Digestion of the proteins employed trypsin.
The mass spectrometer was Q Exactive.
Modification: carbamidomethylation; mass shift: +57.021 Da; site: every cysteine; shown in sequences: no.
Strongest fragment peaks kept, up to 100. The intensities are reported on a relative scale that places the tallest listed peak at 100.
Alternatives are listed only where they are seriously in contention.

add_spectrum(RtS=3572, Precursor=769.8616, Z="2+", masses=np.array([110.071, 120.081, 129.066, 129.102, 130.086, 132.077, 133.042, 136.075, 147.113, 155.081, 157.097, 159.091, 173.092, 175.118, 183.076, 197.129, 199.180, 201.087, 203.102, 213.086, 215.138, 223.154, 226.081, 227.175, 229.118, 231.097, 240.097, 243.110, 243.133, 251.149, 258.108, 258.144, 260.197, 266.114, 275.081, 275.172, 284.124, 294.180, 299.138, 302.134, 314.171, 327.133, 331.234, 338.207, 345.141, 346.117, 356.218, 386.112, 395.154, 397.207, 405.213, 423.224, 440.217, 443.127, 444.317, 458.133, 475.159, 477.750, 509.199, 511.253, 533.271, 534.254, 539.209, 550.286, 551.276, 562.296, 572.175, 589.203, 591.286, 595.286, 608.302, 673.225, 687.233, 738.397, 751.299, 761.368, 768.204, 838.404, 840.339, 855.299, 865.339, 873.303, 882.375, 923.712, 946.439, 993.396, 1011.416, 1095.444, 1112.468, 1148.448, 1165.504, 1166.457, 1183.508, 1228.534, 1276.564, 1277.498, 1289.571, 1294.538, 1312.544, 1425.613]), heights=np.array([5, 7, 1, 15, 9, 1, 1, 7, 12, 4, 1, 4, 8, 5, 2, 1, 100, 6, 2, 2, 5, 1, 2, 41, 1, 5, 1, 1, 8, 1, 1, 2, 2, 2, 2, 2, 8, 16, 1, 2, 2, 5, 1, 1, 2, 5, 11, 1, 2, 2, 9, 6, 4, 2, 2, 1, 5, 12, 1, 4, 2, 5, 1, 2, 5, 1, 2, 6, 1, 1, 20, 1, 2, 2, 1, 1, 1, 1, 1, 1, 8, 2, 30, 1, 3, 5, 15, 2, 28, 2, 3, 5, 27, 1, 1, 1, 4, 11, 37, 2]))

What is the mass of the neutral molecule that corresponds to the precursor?
1537.709 Da, which is the difference m/z − 1.00728 multiplied by 2.

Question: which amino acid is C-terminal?
Lysine (K).

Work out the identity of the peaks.
y1 147.113 | y2 294.180 | y3 423.224 | y4 551.276 | y5 608.302 | y7 882.375 | y8 1011.416 | y9 1112.468 | y10 1183.508 | y11 1312.544 | b2 227.175 | b3 356.218 | y1-H2O 129.102 | y1-NH3 130.086 | y3-H2O 405.213 | y4-H2O 533.271 | y4-NH3 534.254 | y6-NH3 751.299 | y9-NH3 1095.444 | y11-H2O 1294.538 | b3-H2O 338.207 | a2 199.180 | int AT-H2O 155.081 | int AT 173.092 | int EA-H2O 183.076 | int EA 201.087 | int TE-CO 203.102 | int TE-H2O 213.086 | int IE-CO 215.138 | int TE 231.097 | int QE-H2O 240.097 | int IE 243.133 | int QE 258.108 | int NC 275.081 | int EAT-H2O 284.124 | int EAT 302.134 | int IEA 314.171 | int TEN 345.141 | int CGQ 346.117 | int CGQE 475.159 | imm(F) 120.081 | imm(C(cam)) 133.042

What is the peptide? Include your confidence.
LIEATENCGQEFK
How sure: 0.99
Other candidates: nothing close

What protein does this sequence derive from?
monoamine oxidase (MEDL_58227, A0A8S3UL00), residues 301 to 313; it is shared, with other genes numbering 1.